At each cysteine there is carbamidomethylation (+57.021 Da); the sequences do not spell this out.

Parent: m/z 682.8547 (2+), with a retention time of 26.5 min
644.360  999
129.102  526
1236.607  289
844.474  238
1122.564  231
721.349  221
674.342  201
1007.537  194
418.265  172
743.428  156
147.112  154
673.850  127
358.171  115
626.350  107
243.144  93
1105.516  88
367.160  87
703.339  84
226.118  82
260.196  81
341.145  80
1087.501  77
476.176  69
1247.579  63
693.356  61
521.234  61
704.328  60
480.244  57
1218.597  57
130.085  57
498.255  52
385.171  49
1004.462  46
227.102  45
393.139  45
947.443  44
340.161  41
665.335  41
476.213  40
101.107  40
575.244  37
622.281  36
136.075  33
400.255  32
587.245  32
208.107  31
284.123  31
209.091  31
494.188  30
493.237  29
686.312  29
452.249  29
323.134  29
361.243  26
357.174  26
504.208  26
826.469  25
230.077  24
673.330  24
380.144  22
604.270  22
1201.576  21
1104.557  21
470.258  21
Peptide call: KNDYTVPEGTIK (99%)
Mods: none
Molecular formula: C60H97N15O21
Calculated monoisotopic mass: 1363.6983 Da
Backbone bonds with an ion: 10 of 11
Protein's organism: Prevotella intermedia
Annotation:
101.107  a1
129.102  y1-H2O
130.085  y1-NH3
136.075  Imm-Y
147.112  y1
209.091  internal-PE-H2O
226.118  b2-NH3
227.102  internal-PE
230.077  internal-ND
243.144  b2
260.196  y2
284.123  internal-PEG
340.161  b3-H2O
341.145  b3-NH3
358.171  b3
361.243  y3
380.144  internal-DYT
385.171  internal-PEGT
393.139  internal-NDY
400.255  y4-H2O
418.265  y4
493.237  a4
494.188  internal-NDYT
498.255  internal-PEGTI
504.208  b4-NH3
521.234  b4
604.270  b5-H2O
622.281  b5
626.350  y6-H2O
644.360  y6
673.850  parent-H2O²⁺
674.342  parent-NH3²⁺
693.356  a6
703.339  b6-H2O
704.328  b6-NH3
721.349  b6
743.428  y7
826.469  y8-H2O
844.474  y8
947.443  b8
1004.462  b9
1007.537  y9
1087.501  b10-H2O
1104.557  y10-H2O
1105.516  b10
1122.564  y10
1201.576  b11-NH3
1218.597  b11
1236.607  y11

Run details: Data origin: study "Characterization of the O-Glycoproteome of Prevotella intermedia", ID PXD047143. The specimen is from Prevotella intermedia ATCC 25611 = DSM 20706. Proteins were subjected to digestion with trypsin. Acquired on Orbitrap Fusion Lumos.